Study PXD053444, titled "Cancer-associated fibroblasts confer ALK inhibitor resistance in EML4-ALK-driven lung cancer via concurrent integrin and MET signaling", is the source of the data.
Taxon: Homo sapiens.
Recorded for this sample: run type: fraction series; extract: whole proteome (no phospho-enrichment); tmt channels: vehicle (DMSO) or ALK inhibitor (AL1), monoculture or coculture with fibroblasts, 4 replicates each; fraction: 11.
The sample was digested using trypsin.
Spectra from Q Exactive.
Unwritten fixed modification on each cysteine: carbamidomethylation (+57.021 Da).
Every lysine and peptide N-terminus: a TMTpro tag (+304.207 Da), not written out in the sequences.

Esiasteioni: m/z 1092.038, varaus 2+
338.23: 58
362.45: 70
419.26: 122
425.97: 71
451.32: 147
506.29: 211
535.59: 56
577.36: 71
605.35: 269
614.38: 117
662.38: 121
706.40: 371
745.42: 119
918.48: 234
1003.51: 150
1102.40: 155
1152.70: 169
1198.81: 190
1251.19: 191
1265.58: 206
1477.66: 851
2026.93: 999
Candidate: NSVTPDMMEEMYK - confident, 99%
PTMs: only the fixed ones | Calculated monoisotopic mass: 2182.0605 Da | Intensity explained: 58% | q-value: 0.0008 | From protein: Large ribosomal subunit protein uL18 (RPL5, P46777) | Position in protein: 229-241 | Protein's organism: Homo sapiens | Precursor neutral mass: 2182.061 Da | Residues the ladder does not order: P5-D6
Interpreted peaks: 451.32 [y1], 614.38 [y2], 745.42 [y3], 1003.51 [y5], 1265.58 [y7], 1477.66 [y9], 419.26 [b1], 506.29 [b2], 605.35 [b3], 706.40 [b4], 918.48 [b6], 577.36 [a3]